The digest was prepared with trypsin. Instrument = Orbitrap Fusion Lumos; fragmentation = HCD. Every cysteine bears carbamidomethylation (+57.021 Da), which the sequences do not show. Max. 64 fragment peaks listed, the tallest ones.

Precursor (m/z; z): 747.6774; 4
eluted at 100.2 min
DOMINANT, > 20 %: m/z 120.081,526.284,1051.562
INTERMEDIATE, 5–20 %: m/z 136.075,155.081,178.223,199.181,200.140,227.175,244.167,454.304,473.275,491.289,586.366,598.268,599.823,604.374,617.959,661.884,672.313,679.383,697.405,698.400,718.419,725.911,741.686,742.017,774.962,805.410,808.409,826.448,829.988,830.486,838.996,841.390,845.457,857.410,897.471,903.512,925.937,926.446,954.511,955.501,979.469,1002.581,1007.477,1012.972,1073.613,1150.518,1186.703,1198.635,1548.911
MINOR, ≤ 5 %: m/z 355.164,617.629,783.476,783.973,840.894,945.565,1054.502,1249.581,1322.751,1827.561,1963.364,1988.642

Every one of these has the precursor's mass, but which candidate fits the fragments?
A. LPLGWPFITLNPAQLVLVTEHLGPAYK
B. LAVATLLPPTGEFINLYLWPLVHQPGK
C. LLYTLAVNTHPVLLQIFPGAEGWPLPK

Answer: C (LLYTLAVNTHPVLLQIFPGAEGWPLPK).

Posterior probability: 99%
Annotation:
- 120.08: Imm-F
- 136.08: Imm-Y
- 155.08: PG internal
- 199.18: a2
- 227.18: b2
- 244.17: y2
- 355.16: PGAE internal
- 454.30: y4
- 473.28: b4-H2O
- 491.29: b4
- 526.28: y10++
- 586.37: b5-H2O
- 598.27: PGAEGW internal
- 599.82: y11++
- 604.37: b5
- 661.88: b12++
- 697.41: y6
- 718.42: b13++
- 774.96: b14++
- 826.45: y7
- 829.99: b15-H2O++
- 830.49: b15-NH3++
- 839.00: b15++
- 897.47: y8
- 954.51: y9
- 1051.56: y10
- 1198.64: y11
- 1322.75: b12
- 1548.91: b14